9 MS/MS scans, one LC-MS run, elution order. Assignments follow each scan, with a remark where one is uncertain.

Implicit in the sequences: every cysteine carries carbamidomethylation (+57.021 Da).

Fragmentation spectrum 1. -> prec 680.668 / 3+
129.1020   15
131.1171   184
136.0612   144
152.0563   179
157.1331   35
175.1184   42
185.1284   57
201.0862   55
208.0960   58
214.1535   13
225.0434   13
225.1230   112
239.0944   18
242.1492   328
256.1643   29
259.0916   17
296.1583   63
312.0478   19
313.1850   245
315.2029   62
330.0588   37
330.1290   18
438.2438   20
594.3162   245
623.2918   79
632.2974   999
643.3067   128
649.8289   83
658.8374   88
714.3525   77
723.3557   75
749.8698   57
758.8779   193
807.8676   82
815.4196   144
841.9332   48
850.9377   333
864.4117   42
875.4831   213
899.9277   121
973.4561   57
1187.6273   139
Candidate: LQALAEEPSQPHTRS(ph)PAK (likely, 80%) or LQALAEEPSQPHT(ph)RSPAK (unlikely, 10%)
Too few site-determining ions to place the modification firmly.
Assigned peaks, assuming the first: 129.1020 -> y1-H2O | 157.1331 -> AL-CO internal | 185.1284 -> AL internal | 201.0862 -> AE internal | 214.1535 -> a2 | 225.1230 -> b2-NH3 | 242.1492 -> b2 | 256.1643 -> ALA internal | 259.0916 -> EE internal | 296.1583 -> b3-NH3 | 313.1850 -> b3 | 315.2029 -> y3 | 330.1290 -> AEE internal | 438.2438 -> y8-H3PO4²⁺ | 594.3162 -> y11-H3PO4²⁺ | 643.3067 -> y11²⁺ | 658.8374 -> y12-H3PO4²⁺ | 723.3557 -> y13-H3PO4²⁺ | 758.8779 -> y14-H3PO4²⁺ | 807.8676 -> y14²⁺ | 815.4196 -> y15-H3PO4²⁺ | 850.9377 -> y16-H3PO4²⁺ | 864.4117 -> y15²⁺ | 875.4831 -> y8-H3PO4 | 899.9277 -> y16²⁺ | 973.4561 -> y8 | 1187.6273 -> y11-H3PO4

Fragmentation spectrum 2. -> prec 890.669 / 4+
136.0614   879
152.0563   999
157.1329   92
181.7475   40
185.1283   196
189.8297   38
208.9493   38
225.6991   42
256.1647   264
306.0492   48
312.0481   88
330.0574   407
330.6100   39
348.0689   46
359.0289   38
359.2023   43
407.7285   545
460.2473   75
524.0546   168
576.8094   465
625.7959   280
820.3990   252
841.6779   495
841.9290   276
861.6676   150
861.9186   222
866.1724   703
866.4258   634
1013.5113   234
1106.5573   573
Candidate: ALAAGADS(ph)PKTEEARPSPAPGPGTPTGT(ph)PTRTPSR (unlikely, 20%) or ALAAGADSPKTEEARPS(ph)PAPGPGTPTGT(ph)PTRTPSR (unlikely, 10%) or ALAAGADSPKTEEARPSPAPGPGT(ph)PTGT(ph)PTRTPSR (unlikely, 5%) or ALAAGADS(ph)PKTEEARPSPAPGPGTPT(ph)GTPTRTPSR (unlikely, 5%)
Too few site-determining ions to place the modification firmly.
Assigned peaks, assuming the first: 157.1329 -> a2 | 185.1283 -> b2 | 256.1647 -> b3 | 359.2023 -> y3 | 407.7285 -> y7²⁺ | 460.2473 -> y4 | 576.8094 -> y11-H3PO4²⁺ | 625.7959 -> y11²⁺ | 866.1724 -> precursor-H3PO4⁴⁺ | 866.4258 -> b18-H3PO4²⁺ | 1106.5573 -> b24-H3PO4²⁺

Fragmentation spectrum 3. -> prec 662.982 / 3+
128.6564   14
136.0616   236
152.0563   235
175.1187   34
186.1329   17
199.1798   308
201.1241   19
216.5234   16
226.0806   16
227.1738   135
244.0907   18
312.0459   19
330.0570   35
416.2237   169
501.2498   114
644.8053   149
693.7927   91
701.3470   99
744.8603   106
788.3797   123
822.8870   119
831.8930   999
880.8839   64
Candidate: LLSSSLTADCSLRS(ph)PSGR (likely, 70%) or LLSSSLTADCS(ph)LRSPSGR (unlikely, 15%)
Too few site-determining ions to place the modification firmly.
Assigned peaks, assuming the first: 175.1187 -> y1 | 199.1798 -> a2 | 201.1241 -> LS internal | 227.1738 -> b2 | 416.2237 -> y4 | 501.2498 -> y9-H3PO4²⁺ | 644.8053 -> y12-H3PO4²⁺ | 693.7927 -> y12²⁺ | 701.3470 -> y13-H3PO4²⁺ | 744.8603 -> y14-H3PO4²⁺ | 788.3797 -> y15-H3PO4²⁺ | 831.8930 -> y16-H3PO4²⁺ | 880.8839 -> y16²⁺

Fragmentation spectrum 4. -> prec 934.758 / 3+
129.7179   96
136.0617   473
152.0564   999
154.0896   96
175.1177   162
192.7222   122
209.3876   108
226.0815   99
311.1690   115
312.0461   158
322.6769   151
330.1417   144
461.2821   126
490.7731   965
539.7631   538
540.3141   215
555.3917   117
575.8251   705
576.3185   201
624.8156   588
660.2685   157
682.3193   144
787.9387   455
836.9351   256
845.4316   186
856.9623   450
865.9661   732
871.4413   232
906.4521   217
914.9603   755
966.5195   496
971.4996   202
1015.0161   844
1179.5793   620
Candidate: AGMSSNQSISS(ph)PVLDAVPRT(ph)PSRER (probable, 90%) or AGMSSNQSISS(ph)PVLDAVPRTPS(ph)RER (unlikely, 10%)
Too few site-determining ions to place the modification firmly.
Assigned peaks, assuming the first: 175.1177 -> y1 | 322.6769 -> y5²⁺ | 330.1417 -> SNQ internal | 490.7731 -> y8-H3PO4²⁺ | 539.7631 -> y8²⁺ | 540.3141 -> y9-H3PO4²⁺ | 575.8251 -> y10-H3PO4²⁺ | 624.8156 -> y10²⁺ | 682.3193 -> y11²⁺ | 787.9387 -> y14-H3PO4²⁺ | 836.9351 -> y14²⁺ | 871.4413 -> y15-H3PO4²⁺ | 914.9603 -> y16-H3PO4²⁺ | 971.4996 -> y17-H3PO4²⁺ | 1015.0161 -> y18-H3PO4²⁺ | 1179.5793 -> y21-H3PO4²⁺

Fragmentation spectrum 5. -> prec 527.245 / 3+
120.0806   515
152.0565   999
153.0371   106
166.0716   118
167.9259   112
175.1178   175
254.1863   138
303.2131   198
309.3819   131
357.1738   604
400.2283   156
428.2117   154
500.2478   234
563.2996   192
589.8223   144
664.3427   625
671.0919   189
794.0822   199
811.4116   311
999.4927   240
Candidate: S(ph)NSLVSTFTMEKR (possible, 55%) or SNS(ph)LVSTFTMEKR (possible, 45%)
Too few site-determining ions to place the modification firmly.
Assigned peaks, assuming the first: 120.0806 -> imm(F) | 175.1178 -> y1 | 303.2131 -> y2 | 500.2478 -> y8²⁺ | 563.2996 -> y4 | 664.3427 -> y5 | 811.4116 -> y6 | 999.4927 -> y8

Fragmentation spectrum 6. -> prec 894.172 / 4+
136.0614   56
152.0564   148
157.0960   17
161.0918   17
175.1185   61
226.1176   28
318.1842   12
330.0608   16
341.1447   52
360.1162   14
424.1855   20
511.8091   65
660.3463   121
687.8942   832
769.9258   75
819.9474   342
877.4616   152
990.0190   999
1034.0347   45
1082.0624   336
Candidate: TS(ph)SDSALHTSVMNPSPQDTYPGPTPPSILPSRR (unlikely, 10%) or TSS(ph)DSALHTSVMNPSPQDTYPGPTPPSILPSRR (unlikely, 10%) or TSSDS(ph)ALHTSVMNPSPQDTYPGPTPPSILPSRR (unlikely, 10%) or TSSDSALHTS(ph)VMNPSPQDTYPGPTPPSILPSRR (unlikely, 10%)
Too few site-determining ions to place the modification firmly.
Assigned peaks, assuming the first: 175.1185 -> y1 | 226.1176 -> PQ internal | 341.1447 -> PQD internal | 511.8091 -> y9²⁺ | 660.3463 -> y18³⁺ | 687.8942 -> y13²⁺ | 819.9474 -> y15²⁺ | 877.4616 -> y16²⁺ | 990.0190 -> y18²⁺ | 1082.0624 -> y20²⁺

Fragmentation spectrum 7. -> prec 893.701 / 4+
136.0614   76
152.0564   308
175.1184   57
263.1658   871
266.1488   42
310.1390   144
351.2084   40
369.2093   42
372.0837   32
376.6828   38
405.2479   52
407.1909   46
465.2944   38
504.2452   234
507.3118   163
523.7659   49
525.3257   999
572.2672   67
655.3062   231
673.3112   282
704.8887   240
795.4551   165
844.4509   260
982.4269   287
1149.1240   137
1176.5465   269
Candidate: KQDAETPPPPDPPAPETLLAPPPLPST(ph)PDPPRR (possible, 45%) or KQDAETPPPPDPPAPETLLAPPPLPS(ph)TPDPPRR (unlikely, 15%)
Too few site-determining ions to place the modification firmly.
Assigned peaks, assuming the first: 175.1184 -> y1 | 263.1658 -> y4²⁺ | 266.1488 -> PPA internal | 310.1390 -> PPD internal | 369.2093 -> y6²⁺ | 376.6828 -> b7-H2O²⁺ | 405.2479 -> PPPL internal | 407.1909 -> PPPD internal | 504.2452 -> PPPPD internal | 507.3118 -> y4-H2O | 525.3257 -> y4 | 572.2672 -> b5 | 655.3062 -> b6-H2O | 673.3112 -> b6 | 704.8887 -> y13-H3PO4²⁺ | 1176.5465 -> b11

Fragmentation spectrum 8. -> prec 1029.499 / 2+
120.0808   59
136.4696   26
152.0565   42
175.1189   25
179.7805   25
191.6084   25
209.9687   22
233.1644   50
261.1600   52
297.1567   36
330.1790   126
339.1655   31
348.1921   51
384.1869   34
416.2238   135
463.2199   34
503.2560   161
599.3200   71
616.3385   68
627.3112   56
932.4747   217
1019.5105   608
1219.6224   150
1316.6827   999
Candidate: LFSLS(ph)NPSLSTTNLSGPSR (probable, 85%) or LFS(ph)LSNPSLSTTNLSGPSR (unlikely, 10%)
Too few site-determining ions to place the modification firmly.
Assigned peaks, assuming the first: 120.0808 -> imm(F) | 175.1189 -> y1 | 233.1644 -> a2 | 261.1600 -> b2 | 330.1790 -> b3-H2O | 348.1921 -> b3 | 416.2238 -> y4 | 503.2560 -> y5 | 599.3200 -> y6-NH3 | 616.3385 -> y6 | 932.4747 -> y9 | 1019.5105 -> y10 | 1219.6224 -> y12 | 1316.6827 -> y13

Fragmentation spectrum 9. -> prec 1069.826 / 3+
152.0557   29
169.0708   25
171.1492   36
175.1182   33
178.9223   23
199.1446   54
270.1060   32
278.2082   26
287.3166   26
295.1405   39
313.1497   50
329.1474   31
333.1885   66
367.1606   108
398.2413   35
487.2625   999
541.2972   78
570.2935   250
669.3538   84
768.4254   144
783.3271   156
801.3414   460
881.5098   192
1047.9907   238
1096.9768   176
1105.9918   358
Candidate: VVLGDGVQLPPGDYSTT(ph)PGGTLFSTT(ph)PGGTR (possible, 40%) or VVLGDGVQLPPGDYST(ph)TPGGTLFSTT(ph)PGGTR (unlikely, 10%) or VVLGDGVQLPPGDYS(ph)TTPGGTLFSTT(ph)PGGTR (unlikely, 10%) or VVLGDGVQLPPGDYSTTPGGT(ph)LFSTT(ph)PGGTR (unlikely, 5%)
Too few site-determining ions to place the modification firmly.
Assigned peaks, assuming the first: 171.1492 -> a2 | 175.1182 -> y1 | 199.1446 -> b2 | 270.1060 -> PGD internal | 313.1497 -> PGGT internal | 329.1474 -> GDGV internal | 333.1885 -> y3 | 367.1606 -> PPGD internal | 398.2413 -> GVQL internal | 487.2625 -> y5 | 541.2972 -> b6 | 768.4254 -> b8 | 881.5098 -> b9

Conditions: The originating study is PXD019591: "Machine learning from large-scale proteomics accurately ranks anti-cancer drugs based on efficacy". Sampled organism(s): Homo sapiens. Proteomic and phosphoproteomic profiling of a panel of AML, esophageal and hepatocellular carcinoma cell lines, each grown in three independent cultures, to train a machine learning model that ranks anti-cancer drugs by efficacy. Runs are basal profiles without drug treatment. Sample conditions: material: cancer cell line. The sample was digested using trypsin. MS/MS acquired on Q Exactive Plus.